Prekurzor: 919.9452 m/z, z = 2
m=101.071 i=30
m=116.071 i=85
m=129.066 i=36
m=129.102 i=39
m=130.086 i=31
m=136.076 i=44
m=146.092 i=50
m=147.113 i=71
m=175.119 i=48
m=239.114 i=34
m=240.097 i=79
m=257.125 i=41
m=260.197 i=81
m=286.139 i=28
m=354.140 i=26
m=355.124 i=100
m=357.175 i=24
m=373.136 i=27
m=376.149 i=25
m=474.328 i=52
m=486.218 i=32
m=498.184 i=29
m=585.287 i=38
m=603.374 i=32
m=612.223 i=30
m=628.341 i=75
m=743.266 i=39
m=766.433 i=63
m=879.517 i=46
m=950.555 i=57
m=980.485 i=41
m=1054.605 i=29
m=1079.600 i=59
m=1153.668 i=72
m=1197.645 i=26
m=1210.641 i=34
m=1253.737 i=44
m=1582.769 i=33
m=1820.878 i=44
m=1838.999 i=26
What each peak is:
* 101.071 = a1
* 129.102 = y1-H2O
* 130.086 = y1-NH3
* 136.076 = Y immonium
* 147.113 = y1
* 239.114 = b2-H2O
* 240.097 = b2-NH3
* 257.125 = b2
* 260.197 = y2
* 354.140 = b3-H2O
* 355.124 = b3-NH3
* 373.136 = internal-DE[Methyl]N
* 474.328 = y4
* 498.184 = b4-NH3
* 603.374 = y5
* 612.223 = b5-NH3
* 743.266 = b6-NH3
* 766.433 = y6
* 879.517 = y7
* 950.555 = y8
* 1079.600 = y9
* 1210.641 = y10
* 1582.769 = y13
Interpretation: QQDE[Methyl]NMEALYETIIK (0.90)
Modifications: methylation on E4
Formula: C79H127N19O29S
Monoisotopic mass: 1837.8768 Da
Error: -0.5 ppm
Explained intensity: 60%
Cleavages seen: 10 of 14
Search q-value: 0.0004
Protein's organism: Bacillus subtilis

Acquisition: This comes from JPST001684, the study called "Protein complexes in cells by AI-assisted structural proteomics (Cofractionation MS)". This sample is of Bacillus subtilis subsp. subtilis str. 168 origin. The sample: strain: 168. The digest was prepared with trypsin. Tandem mass spectra were obtained on Q Exactive.